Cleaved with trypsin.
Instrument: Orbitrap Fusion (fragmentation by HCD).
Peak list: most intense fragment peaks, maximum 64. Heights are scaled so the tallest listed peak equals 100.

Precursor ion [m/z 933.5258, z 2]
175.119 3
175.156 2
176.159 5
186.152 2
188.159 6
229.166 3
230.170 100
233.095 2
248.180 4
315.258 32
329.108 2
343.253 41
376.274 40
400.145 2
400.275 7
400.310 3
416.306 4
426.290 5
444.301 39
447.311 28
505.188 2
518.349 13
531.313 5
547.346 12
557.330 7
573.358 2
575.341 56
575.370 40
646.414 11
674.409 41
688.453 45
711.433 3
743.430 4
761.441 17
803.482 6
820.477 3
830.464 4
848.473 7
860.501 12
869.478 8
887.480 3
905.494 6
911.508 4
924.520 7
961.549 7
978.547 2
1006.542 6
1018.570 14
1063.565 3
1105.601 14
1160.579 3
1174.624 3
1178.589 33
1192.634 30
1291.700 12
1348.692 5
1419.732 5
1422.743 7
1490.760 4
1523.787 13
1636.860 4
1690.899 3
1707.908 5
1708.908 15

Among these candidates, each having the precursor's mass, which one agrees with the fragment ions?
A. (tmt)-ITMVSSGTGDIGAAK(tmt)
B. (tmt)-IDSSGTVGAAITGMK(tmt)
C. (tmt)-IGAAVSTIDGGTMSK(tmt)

(tmt)-ITMVSSGTGDIGAAK(tmt), choice A. Matches among the b and y ions: 26 for A, 4 for B and 5 for C.

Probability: 99%
Fragment annotation: 230.170 (whole tag); 233.095 (int. TM); 315.258 (a(1)); 343.253 (b(1)); 376.274 (y(1)); 416.306 (a(2)); 426.290 (b(2)-H2O); 444.301 (b(2)); 447.311 (y(2)); 518.349 (y(3)); 547.346 (a(3)); 557.330 (b(3)-H2O); 575.341 (b(3)); 575.370 (y(4)); 646.414 (a(4)); 674.409 (b(4)); 688.453 (y(5)); 743.430 (b(5)-H2O); 761.441 (b(5)); 803.482 (y(6)); 820.477 (a(6)); 830.464 (b(6)-H2O); 848.473 (b(6)); 860.501 (y(7)); 887.480 (b(7)-H2O); 905.494 (b(7)); 924.520 (precursor-H2O++); 961.549 (y(8)); 978.547 (a(8)); 1006.542 (b(8)); 1018.570 (y(9)); 1063.565 (b(9)); 1105.601 (y(10)); 1160.579 (b(10)-H2O); 1174.624 (y(11)-H2O); 1178.589 (b(10)); 1192.634 (y(11)); 1348.692 (b(12)); 1419.732 (b(13)); 1422.743 (y(13)); 1490.760 (b(14)); 1523.787 (y(14))